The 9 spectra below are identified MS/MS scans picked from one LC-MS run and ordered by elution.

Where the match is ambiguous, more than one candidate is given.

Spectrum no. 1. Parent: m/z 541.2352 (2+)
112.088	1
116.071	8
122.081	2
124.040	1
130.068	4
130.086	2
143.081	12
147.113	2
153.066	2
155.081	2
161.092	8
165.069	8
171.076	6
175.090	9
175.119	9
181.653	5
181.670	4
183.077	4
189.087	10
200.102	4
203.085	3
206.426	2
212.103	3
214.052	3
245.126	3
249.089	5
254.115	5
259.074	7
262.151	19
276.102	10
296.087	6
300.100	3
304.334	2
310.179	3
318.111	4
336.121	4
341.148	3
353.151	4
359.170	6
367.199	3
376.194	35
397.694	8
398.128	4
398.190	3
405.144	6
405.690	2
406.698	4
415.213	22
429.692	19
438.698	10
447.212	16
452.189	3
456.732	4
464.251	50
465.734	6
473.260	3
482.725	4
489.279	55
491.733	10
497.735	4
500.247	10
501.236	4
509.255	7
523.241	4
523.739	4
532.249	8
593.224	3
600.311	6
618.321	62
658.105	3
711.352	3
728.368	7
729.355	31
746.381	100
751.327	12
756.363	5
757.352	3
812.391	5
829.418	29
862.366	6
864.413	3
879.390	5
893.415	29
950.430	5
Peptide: MAQDGDPGYK [high]
Chemical formula: C45H68N12O17S | Backbone bonds with an ion: 7 of 9 | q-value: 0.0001
Interpreted peaks:
y1-NH3	130.086
y1	147.113
a2	175.090
b2	203.085
y2	310.179
y3	367.199
y4	464.251
y7	751.327
y8-NH3	862.366
y8	879.390
y9	950.430
Likely co-fragmented peptide: STM[+15.9949]QELNSR/2 at m/z 541.25, with y1 175.119, b2 189.087, y2 262.151, b3 336.121, y3 376.194, y4 489.279, b5 593.224, y5 618.321, y6 746.381, y7 893.415

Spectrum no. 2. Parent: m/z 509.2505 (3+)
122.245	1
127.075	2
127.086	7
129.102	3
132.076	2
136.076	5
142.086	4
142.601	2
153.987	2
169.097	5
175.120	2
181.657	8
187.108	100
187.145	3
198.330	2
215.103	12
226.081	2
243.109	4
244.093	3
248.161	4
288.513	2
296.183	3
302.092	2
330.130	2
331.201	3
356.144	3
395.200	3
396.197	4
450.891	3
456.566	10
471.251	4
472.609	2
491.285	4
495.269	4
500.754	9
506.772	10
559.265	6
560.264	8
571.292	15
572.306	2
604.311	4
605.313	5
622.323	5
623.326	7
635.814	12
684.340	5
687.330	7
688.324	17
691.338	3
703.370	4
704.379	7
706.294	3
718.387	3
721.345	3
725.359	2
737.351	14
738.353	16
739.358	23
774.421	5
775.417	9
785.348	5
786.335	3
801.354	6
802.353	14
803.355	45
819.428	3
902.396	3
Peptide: TGPEEASNPGSARPR [high]
Chemical formula: C61H100N22O24 | Backbone bonds with an ion: 7 of 14 | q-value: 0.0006
Interpreted peaks:
y1	175.120
y13^3	456.566
y9^2	471.251
y10^2	506.772
y11^2	571.292
y12^2	635.814
y13^2	684.340
b8	786.335

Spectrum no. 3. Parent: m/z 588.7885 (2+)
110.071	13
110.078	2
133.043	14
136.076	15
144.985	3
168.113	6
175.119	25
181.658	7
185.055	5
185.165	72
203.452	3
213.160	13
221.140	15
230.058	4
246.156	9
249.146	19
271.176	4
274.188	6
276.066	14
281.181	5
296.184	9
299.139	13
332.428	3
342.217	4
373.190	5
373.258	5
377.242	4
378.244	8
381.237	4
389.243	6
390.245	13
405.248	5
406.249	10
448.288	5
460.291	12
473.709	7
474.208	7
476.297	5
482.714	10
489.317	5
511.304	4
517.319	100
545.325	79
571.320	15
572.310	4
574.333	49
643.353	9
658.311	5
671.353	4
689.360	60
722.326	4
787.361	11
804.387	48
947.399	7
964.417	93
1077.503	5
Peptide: VIC[+57.0215]GVDKDDR [high]
Chemical formula: C47H81N15O18S | Backbone bonds with an ion: 4 of 9 | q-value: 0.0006
Interpreted peaks:
C(cam) immonium	133.043
y1	175.119
a2	185.165
b2	213.160
b3	373.190
y8-H2O^2	473.709
y8-H2O^2 M+1	474.208
y8^2	482.714
y7-NH3	787.361
y7	804.387
y8-NH3	947.399
y8	964.417
y9	1077.503

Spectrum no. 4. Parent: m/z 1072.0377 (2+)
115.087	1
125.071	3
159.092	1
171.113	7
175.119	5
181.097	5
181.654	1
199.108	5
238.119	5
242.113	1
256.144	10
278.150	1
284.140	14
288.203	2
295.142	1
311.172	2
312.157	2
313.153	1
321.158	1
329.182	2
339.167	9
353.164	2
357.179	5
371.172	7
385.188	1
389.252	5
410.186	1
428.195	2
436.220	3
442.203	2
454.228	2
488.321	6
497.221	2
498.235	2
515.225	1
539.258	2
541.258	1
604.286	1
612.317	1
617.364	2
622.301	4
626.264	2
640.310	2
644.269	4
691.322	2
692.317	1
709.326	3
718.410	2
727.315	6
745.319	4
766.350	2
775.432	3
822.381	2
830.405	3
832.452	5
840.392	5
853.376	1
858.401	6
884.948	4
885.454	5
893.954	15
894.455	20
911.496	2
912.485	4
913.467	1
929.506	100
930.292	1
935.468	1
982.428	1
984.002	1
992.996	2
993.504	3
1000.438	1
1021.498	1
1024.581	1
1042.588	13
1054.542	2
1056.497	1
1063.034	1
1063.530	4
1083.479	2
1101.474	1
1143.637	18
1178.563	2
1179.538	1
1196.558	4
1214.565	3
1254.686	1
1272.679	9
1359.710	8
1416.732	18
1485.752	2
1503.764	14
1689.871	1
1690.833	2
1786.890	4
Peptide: TGPTPWSGSETLPGGTEVTLR [very high]
Chemical formula: C93H147N25O33 | Backbone bonds with an ion: 18 of 20 | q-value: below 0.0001
Interpreted peaks:
W immonium	159.092
internal PT-CO	171.113
y1	175.119
internal PT-H2O	181.097
internal PT	199.108
b3-H2O	238.119
internal PW-CO	256.144
internal PW	284.140
y2	288.203
internal PGGT	313.153
a4	329.182
b4-H2O	339.167
internal PWS-H2O	353.164
b4	357.179
internal PWS	371.172
internal TPW	385.188
y3	389.252
internal PWSG	428.195
b5-H2O	436.220
b5	454.228
y4	488.321
internal PWSGS	515.225
internal PGGTEV	541.258
a6	612.317
y5	617.364
b6-H2O	622.301
b6	640.310
internal PWSGSE	644.269
b7-H2O	709.326
y6	718.410
b8-H2O	766.350
y7	775.432
y8	832.452
b9-H2O	853.376
y17-H2O^2	884.948
y17-H2O^2 M+1	885.454
y17^2	893.954
y17^2 M+1	894.455
y9-H2O	911.496
y9-NH3	912.485
y9	929.506
y18-H2O^2	935.468
b10-H2O	982.428
y19-H2O^2	984.002
y19^2	992.996
y19^2 M+1	993.504
b10	1000.438
y10-H2O	1024.581
y10	1042.588
parent-H2O^2	1063.034
parent-NH3^2	1063.530
b11-H2O	1083.479
b11	1101.474
y11	1143.637
b12-H2O	1196.558
b12	1214.565
y12	1272.679
y13	1359.710
y14	1416.732
y15-H2O	1485.752
y15	1503.764
y17	1786.890

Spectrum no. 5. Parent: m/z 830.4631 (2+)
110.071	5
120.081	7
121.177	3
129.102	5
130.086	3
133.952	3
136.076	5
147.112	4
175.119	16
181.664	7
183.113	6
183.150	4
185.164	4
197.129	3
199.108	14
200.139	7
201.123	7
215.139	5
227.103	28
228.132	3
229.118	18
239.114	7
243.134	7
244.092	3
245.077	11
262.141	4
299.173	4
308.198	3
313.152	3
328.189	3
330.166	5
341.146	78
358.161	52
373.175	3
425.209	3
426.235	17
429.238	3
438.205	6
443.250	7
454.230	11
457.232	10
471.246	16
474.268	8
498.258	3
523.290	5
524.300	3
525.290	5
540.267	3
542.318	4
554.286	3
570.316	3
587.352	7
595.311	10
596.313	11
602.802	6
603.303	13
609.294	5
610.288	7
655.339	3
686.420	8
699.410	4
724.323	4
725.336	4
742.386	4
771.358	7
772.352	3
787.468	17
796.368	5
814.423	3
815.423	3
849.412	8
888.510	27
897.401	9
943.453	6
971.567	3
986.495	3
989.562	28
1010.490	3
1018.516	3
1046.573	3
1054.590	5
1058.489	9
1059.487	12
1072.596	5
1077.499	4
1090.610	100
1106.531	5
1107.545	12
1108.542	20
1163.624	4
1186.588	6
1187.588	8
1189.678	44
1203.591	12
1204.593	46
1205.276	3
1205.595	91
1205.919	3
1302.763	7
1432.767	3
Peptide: LDELVTTTTVLALDR [very high]
Chemical formula: C72H126N18O26 | Backbone bonds with an ion: 11 of 14 | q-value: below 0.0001
Interpreted peaks:
y1	175.119
a2	201.123
b2	229.118
a3	330.166
b3	358.161
a4	443.250
internal DELV	457.232
b4	471.246
y4	474.268
a5	542.318
b5	570.316
y5	587.352
y6	686.420
y7	787.468
y8	888.510
y9	989.562
y10-H2O	1072.596
y10	1090.610
y11	1189.678
y12	1302.763

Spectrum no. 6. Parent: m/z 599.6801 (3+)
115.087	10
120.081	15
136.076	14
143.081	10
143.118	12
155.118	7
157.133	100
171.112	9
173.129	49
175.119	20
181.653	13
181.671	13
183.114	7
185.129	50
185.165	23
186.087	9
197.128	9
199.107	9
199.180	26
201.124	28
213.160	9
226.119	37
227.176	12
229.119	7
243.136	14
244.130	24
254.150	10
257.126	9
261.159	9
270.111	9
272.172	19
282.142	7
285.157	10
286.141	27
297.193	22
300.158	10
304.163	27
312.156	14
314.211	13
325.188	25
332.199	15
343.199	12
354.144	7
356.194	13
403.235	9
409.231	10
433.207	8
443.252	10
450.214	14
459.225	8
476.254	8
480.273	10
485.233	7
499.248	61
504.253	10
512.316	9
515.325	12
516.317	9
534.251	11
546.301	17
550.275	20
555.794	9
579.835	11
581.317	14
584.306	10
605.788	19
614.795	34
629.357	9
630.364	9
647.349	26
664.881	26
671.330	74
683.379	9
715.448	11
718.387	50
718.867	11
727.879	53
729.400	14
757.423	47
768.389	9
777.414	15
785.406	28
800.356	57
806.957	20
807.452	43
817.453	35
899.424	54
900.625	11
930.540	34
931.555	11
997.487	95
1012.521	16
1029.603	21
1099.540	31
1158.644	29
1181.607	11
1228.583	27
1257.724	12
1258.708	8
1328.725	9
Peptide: ALVGQAVEVLVATGEGRK [very high]
Chemical formula: C78H137N23O25 | Backbone bonds with an ion: 11 of 17 | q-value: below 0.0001
Interpreted peaks:
a2	157.133
b2	185.129
internal GQA	257.126
internal VGQ	285.157
internal AVE	300.158
internal VGQA	356.194
y8^2	409.231
y5	546.301
y11^2	579.835
y12^2	629.357
y6	647.349
y13^2	664.881
y7	718.387
y15^2	757.423
y16^2	806.957
y8	817.453
y9	930.540
y10	1029.603
y11	1158.644
y12	1257.724
Likely co-fragmented peptide: AATVLLESLVEHTEER/3 at m/z 599.65, with b2 143.081, y1 175.119, b3 244.130, y2 304.163, b4 343.199, y3 433.207, y4 534.251, y6 800.356, y7 899.424, y9 1099.540, y10 1228.583

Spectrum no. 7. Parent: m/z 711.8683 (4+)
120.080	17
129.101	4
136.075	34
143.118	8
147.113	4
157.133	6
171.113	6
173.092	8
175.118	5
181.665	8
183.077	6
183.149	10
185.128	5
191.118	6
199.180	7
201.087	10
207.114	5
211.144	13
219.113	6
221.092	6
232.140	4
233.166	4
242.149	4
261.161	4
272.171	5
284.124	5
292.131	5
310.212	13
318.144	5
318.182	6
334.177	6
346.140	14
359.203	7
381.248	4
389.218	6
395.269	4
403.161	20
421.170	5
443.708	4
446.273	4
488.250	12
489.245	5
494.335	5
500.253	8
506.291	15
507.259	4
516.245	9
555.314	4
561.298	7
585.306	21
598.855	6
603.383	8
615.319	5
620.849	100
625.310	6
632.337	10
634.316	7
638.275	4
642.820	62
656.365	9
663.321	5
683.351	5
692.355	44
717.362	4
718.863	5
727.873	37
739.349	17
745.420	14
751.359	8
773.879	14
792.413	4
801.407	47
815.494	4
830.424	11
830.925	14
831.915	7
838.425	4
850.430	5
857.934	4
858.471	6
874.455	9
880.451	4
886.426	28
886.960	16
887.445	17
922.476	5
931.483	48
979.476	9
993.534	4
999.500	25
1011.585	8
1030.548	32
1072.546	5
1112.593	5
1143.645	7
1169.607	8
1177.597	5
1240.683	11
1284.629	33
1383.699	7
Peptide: LGAALEPADYALLDDDDFAKHPFLVK [high]
Chemical formula: C132H198N30O40 | Backbone bonds with an ion: 10 of 25 | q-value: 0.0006
Interpreted peaks:
F immonium	120.080
y1-H2O	129.101
Y immonium	136.075
a2	143.118
y1	147.113
b2	171.113
b3	242.149
b6	555.314
y5	603.383
y16^3	615.319
y13^2	773.879
y14^2	830.424
y14^2 M+1	830.925
b9	838.425
y15^2	886.960
y16^2	922.476
b11	1072.546

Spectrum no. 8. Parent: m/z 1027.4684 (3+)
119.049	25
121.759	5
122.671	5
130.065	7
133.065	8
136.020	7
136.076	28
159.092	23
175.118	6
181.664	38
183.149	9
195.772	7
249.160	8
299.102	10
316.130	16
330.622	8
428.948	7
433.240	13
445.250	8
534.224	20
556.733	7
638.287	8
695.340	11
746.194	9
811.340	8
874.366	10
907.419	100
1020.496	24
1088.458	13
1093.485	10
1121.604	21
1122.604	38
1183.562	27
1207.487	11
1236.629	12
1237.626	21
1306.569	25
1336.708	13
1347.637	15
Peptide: FAPGTYDPDQDVWELYYLPDDFSQAK [high]
Chemical formula: C144H194N30O46 | Backbone bonds with an ion: 7 of 25 | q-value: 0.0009
Interpreted peaks:
Y immonium	136.076
W immonium	159.092
internal WE	316.130
y4	433.240
y6	695.340
y8	907.419
y9	1020.496
y10	1183.562
b11	1207.487
b12	1306.569

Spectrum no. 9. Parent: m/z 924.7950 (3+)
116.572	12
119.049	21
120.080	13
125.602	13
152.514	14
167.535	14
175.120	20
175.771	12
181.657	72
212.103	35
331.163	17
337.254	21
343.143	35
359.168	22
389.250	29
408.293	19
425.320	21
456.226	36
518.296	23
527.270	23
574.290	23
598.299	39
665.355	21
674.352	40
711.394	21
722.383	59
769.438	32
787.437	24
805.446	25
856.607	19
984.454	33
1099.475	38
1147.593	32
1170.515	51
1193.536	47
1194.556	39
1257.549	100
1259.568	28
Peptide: FTQTTLIPNMIAALSADM[+15.9949]DGFELTR [high]
Chemical formula: C121H194N30O40S2 | Backbone bonds with an ion: 11 of 24 | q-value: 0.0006
Interpreted peaks:
F immonium	120.080
y1	175.120
internal PN	212.103
internal TQT	331.163
internal PNM	343.143
b3-H2O	359.168
y3	389.250
internal IPNM	456.226
y4	518.296
internal PNMIA	527.270
y5	665.355
b6-H2O	674.352
y6	722.383
b7-H2O	787.437
b7	805.446
y8	984.454
y9	1099.475
b10	1147.593
y10	1170.515
y11	1257.549

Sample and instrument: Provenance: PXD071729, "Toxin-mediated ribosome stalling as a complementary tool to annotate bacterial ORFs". Organism(s): Mycobacterium tuberculosis H37Rv. The study uses induction of the ribosome-stalling toxin VapC4 in Mycobacterium tuberculosis to find newly synthesized proteins and help annotate open reading frames. A vapC4 expression plasmid was induced (or not) with anhydrotetracycline in a parental strain and a vapBC4 deletion strain, and nascent proteins were labelled and enriched. The digesting enzyme was trypsin. Measurements were performed with Orbitrap Eclipse as the instrument.